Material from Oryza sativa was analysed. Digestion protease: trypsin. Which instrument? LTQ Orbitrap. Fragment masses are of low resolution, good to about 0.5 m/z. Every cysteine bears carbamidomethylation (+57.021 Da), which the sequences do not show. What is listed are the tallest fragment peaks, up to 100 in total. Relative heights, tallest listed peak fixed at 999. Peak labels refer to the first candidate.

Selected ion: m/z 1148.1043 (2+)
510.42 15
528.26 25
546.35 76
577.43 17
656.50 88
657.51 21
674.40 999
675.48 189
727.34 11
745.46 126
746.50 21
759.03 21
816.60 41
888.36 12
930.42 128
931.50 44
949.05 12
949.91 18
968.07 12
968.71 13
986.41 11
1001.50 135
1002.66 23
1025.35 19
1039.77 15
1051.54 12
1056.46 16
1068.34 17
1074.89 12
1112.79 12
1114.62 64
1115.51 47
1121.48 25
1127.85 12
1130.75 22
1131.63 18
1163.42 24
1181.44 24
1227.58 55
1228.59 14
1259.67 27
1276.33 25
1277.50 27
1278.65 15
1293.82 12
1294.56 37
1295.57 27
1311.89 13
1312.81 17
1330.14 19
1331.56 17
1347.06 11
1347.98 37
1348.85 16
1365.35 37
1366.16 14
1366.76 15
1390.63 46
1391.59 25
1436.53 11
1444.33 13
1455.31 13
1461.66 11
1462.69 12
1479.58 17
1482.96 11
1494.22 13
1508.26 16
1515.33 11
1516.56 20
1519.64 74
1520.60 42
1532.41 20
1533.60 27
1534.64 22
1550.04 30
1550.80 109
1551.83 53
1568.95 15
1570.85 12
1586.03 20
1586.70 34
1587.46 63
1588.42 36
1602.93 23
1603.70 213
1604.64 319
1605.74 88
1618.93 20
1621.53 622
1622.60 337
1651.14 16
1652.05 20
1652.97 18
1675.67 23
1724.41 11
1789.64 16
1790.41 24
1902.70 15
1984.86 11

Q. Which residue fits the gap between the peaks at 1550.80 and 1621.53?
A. Delta = 70.73; match: alanine (A) (residue mass 71.04).

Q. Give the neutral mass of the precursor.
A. 2294.194 Da, i.e. (m/z − 1.00728) × 2.

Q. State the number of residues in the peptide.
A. Length: 21 residues.

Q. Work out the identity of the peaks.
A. 674.40 y6 | 745.46 y7 +A | 816.60 y8 +A | 930.42 y9 +N | 1001.50 y10 +A | 1114.62 y11 +L | 1227.58 y12 +L | 1390.63 y13 +Y | 1519.64 y14 +E | 1618.93 y15 +V | 1675.67 y16 +G | 1181.44 b10 | 1294.56 b11 +L | 1550.80 b14 +ANA | 1621.53 b15 +A | 656.50 y6-18 | 1163.42 b10-18 | 1277.50 b11-17 | 1533.60 b14-17 | 1603.70 b15-18 | 1604.64 b15-17 | 657.51 y6-18 M+1 | 675.48 y6 M+1 | 746.50 y7 M+1 | 931.50 y9 M+1 | 1115.51 y11 M+1 | 1228.59 y12 M+1 | 1278.65 b11-17 M+1 | 1295.57 b11 M+1 | 1391.59 y13 M+1 | 1520.60 y14 M+1 | 1534.64 b14-17 M+1 | 1551.83 b14 M+1 | 1605.74 b15-17 M+1 | 1622.60 b15 M+1

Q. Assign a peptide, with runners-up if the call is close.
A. YQTLNGVEYLLANAAPPSVFK
Estimated probability: 0.99

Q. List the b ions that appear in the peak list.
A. b10, b11, b14 and b15.

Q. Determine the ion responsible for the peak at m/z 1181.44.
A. Ion b10 is the peak at m/z 1181.44: the first 10 residues (YQTLNGVEYL), charge 1+.

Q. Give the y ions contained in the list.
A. y6, y7, y8, y9, y10, y11, y12, y13, y14, y15 and y16.